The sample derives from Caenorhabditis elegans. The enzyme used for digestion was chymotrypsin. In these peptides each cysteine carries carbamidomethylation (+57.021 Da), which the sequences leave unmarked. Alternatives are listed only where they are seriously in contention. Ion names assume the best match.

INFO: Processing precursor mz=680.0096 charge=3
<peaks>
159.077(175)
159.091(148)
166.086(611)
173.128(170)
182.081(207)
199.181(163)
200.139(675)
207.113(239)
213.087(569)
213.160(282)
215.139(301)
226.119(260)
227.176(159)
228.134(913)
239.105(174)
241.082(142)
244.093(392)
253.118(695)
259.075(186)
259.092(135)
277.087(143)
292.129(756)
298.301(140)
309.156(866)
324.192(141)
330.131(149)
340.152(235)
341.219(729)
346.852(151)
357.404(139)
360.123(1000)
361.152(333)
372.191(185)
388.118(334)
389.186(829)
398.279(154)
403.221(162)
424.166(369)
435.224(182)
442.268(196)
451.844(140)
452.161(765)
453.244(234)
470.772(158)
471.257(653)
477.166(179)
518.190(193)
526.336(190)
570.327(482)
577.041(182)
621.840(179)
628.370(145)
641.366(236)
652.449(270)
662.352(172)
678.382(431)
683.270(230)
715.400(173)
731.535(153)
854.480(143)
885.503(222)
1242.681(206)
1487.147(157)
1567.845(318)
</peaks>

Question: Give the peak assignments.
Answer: y1 +F at 166.086; y2 +S at 253.118; y6 at 683.270; b2 +DQ at 244.093; b3 +K at 372.191; b4 +V at 471.257; b5 +V at 570.327; b6 +A at 641.366; b12 at 1242.681; b12 2+ at 621.840; b13 2+ +I at 678.382; b15 +PD at 1567.845; b4-H2O at 453.244; b9-NH3 2+ at 435.224; internal PDM(ox) at 360.123; internal KVVA at 398.279; internal PDM(ox)AS at 518.190

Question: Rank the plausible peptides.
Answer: DQKVVASTGKVEIPDM(ox)ASF [0.99]